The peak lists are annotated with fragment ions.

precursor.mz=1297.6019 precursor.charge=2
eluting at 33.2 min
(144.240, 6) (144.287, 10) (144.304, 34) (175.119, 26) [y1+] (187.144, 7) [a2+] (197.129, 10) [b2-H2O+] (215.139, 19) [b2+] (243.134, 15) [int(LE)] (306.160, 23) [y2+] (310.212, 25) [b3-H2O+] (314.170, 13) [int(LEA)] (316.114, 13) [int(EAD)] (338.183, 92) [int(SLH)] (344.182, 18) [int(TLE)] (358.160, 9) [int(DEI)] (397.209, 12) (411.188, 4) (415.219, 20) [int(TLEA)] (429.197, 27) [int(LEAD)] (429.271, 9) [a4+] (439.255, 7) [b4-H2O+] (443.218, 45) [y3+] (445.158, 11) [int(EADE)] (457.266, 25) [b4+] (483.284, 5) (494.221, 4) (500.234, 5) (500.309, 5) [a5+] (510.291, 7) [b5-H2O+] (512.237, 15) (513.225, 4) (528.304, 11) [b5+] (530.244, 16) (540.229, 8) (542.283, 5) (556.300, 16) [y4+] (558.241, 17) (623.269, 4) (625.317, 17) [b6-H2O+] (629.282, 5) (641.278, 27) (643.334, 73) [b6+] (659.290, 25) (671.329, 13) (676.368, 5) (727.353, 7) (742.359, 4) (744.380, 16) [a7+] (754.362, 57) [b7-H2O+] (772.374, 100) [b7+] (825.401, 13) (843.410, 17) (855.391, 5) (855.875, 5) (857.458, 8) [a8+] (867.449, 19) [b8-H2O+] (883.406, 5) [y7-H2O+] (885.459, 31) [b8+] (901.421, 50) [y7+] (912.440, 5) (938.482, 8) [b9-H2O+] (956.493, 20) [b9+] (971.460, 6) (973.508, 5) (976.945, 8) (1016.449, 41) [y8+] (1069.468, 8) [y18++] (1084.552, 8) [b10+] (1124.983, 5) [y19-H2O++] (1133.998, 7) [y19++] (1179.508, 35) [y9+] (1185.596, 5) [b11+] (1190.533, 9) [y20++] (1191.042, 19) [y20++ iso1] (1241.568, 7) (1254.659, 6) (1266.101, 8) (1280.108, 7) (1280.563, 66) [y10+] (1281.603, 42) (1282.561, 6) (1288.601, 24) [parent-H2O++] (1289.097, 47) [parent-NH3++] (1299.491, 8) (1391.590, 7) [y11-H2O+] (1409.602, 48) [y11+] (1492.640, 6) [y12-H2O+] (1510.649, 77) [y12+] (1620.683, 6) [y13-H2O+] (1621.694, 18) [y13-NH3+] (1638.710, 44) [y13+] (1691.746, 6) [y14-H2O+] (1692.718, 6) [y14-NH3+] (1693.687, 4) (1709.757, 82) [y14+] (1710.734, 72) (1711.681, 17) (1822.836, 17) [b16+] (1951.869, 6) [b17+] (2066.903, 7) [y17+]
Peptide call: ITLEADEIAQTETYDEESLHMR
Confidence: firm, 99%
PTMs: none; Calculated mass: 2593.1854 Da; Mass error: +1.5 ppm; Intensity explained: 75%; Cleavages seen: 20 of 21; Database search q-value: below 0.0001; Protein's organism: Cellulophaga lytica; Order not shown by the fragments: I1-T2

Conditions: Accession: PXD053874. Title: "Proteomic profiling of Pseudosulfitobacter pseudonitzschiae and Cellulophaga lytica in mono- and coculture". Organisms in this study: Cellulophaga lytica and Pseudosulfitobacter pseudonitzschiae. Experimental condition: material: cells from agar colonies; medium: RMAR agar (1.2% agar). The digestion used trypsin. The instrument in this experiment was Orbitrap Exploris 480; ions were fragmented by HCD.